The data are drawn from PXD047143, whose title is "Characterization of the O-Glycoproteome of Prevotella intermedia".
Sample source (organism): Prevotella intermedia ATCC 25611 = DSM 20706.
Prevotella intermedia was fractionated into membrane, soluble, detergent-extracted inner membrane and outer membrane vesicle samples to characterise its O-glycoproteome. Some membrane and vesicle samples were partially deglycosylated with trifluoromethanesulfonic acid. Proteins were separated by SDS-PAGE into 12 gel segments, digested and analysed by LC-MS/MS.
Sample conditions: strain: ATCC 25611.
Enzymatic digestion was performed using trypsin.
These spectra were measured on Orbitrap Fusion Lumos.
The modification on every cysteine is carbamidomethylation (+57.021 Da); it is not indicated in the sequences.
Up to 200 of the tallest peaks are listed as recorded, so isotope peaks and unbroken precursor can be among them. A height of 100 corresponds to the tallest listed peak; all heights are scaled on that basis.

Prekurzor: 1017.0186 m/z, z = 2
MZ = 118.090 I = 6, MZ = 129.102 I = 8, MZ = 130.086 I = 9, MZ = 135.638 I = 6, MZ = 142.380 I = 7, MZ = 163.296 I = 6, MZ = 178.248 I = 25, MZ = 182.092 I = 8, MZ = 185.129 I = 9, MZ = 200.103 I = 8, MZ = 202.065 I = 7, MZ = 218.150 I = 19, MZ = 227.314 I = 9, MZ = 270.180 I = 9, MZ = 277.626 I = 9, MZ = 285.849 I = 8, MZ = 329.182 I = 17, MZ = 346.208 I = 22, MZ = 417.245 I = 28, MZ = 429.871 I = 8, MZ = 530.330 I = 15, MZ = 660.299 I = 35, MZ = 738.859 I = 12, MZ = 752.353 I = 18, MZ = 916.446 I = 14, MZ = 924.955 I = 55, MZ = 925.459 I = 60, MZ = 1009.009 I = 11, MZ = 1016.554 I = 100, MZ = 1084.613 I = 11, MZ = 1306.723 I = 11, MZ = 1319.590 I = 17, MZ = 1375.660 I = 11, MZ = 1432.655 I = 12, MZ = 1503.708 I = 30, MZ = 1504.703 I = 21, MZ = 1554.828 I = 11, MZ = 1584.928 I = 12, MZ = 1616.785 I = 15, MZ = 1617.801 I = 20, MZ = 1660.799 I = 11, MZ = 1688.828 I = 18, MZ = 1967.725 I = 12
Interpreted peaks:
| m/z | ion |
|---|---|
| 218.150 | y2 +AK |
| 346.208 | y3 +Q |
| 417.245 | y4 +A |
| 530.330 | y5 +L |
| 924.955 | y16 2+ |
| 185.129 | b2 +LA |
| 1375.660 | b12 |
| 1503.708 | b13 +Q |
| 752.353 | b13 2+ |
| 1616.785 | b14 +L |
| 129.102 | y1-H2O |
| 130.086 | y1-NH3 |
| 329.182 | y3-NH3 |
| 916.446 | y16-NH3 2+ |
| 200.103 | internal AQ |
| 925.459 | y16 2+ 13C |
| 1504.703 | b13 13C |
| 1617.801 | b14 13C |
Proposed peptides:
- LAPSDEDTRYNLQLAQAK	good, 90%
Mods: none | Precursor mass error: +0.1 ppm | Matched intensity: 50% | Cleavages seen: 6 of 17 | Neutral mass: 2032.023 Da